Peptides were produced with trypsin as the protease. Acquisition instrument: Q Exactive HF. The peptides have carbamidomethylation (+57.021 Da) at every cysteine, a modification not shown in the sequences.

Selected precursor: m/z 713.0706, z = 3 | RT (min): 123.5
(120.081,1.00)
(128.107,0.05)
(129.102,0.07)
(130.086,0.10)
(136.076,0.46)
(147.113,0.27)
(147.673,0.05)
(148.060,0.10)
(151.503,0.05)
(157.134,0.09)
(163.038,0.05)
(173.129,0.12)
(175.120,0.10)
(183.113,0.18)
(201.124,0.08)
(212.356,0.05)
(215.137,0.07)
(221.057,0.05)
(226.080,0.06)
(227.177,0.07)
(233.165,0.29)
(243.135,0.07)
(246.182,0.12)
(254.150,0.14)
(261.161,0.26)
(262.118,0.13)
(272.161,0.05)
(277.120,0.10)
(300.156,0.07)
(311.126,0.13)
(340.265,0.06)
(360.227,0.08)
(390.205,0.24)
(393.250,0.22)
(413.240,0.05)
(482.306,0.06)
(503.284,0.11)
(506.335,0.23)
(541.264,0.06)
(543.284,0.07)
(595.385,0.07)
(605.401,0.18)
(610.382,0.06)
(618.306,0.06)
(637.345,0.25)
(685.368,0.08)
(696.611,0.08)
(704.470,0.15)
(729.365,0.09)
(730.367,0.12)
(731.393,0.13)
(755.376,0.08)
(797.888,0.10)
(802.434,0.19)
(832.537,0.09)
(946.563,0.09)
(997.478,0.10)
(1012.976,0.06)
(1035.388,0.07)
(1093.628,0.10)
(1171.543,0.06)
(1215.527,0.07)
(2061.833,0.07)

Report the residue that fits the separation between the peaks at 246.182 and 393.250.
The match is phenylalanine (F): gap 147.068, residue mass 147.068.

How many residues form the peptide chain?
It has 18 residues.

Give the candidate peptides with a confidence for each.
LFELLDALEFNQVVIFVK (secure)

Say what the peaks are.
120.08 -> immonium F; 233.17 -> a2; 147.11 -> y1; 261.16 -> b2; 390.21 -> b3; 506.34 -> y4; 393.25 -> y3; 802.43 -> b7; 605.40 -> y5; 704.47 -> y6; 262.12 -> FN internal; 731.39 -> b6; 246.18 -> y2; 503.28 -> b4; 1093.63 -> y9; 277.12 -> FE internal; 130.09 -> y1-NH3; 832.54 -> y7; 946.56 -> y8; 360.23 -> VIF internal; 300.16 -> LDA internal; 227.18 -> LL internal; 243.14 -> EL internal; 129.10 -> y1-H2O; 215.14 -> EL-CO internal; 413.24 -> LLDA internal

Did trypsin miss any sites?
No missed cleavages.

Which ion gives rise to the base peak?
The ion at m/z 120.081 is immonium F, corresponding to the immonium ion of phenylalanine.